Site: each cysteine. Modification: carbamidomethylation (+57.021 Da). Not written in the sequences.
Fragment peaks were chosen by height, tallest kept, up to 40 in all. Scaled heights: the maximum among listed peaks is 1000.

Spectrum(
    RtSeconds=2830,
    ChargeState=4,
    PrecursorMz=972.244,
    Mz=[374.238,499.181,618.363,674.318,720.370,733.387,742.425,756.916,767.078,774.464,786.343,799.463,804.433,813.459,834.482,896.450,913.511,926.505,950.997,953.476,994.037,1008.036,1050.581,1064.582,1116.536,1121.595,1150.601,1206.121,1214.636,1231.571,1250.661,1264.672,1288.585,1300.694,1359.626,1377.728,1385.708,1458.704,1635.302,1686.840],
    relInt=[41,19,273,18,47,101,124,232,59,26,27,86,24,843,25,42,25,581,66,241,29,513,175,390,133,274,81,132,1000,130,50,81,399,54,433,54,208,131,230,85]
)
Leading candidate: RIFLPDGLLDRSEIPEYLNGEVAGDYGYDPFGLGK
How sure: 0.99
Mods: none; Bonds covered: 18 of 34; Precursor neutral mass: 3884.947 Da; Order taken from the database: R1-D6, G7-E13, P15-E16, P30-F31, G32-K35
Peak annotations: 374.238: y4 | 618.363: y6 | 733.387: y7 | 896.450: y8 | 953.476: y9 | 1116.536: y10 | 1231.571: y11 | 1288.585: y12 | 1359.626: y13 | 1458.704: y14 | 742.425: b6 | 756.916: b13²⁺ | 813.459: b14²⁺ | 926.505: b16²⁺ | 1008.036: b17²⁺ | 1064.582: b18²⁺ | 1121.595: b19²⁺ | 767.078: b20³⁺ | 1214.636: b21²⁺ | 1385.708: b25²⁺ | 1206.121: b21-NH3²⁺ | 499.181: int(DYGY) | 674.318: int(PEYLNG)

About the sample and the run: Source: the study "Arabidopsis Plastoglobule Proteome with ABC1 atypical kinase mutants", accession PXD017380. The sample analysed here came from Arabidopsis thaliana. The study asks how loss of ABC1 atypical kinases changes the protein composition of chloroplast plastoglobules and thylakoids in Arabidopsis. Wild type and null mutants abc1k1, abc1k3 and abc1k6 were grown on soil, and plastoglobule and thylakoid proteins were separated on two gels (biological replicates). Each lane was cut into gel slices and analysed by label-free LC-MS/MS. Experimental condition: strain: Col-0; time: 2.5 weeks growth; medium: soil, 16 hour photoperiod. Peptides were generated by digestion with trypsin. For these measurements the instrument was Q Exactive.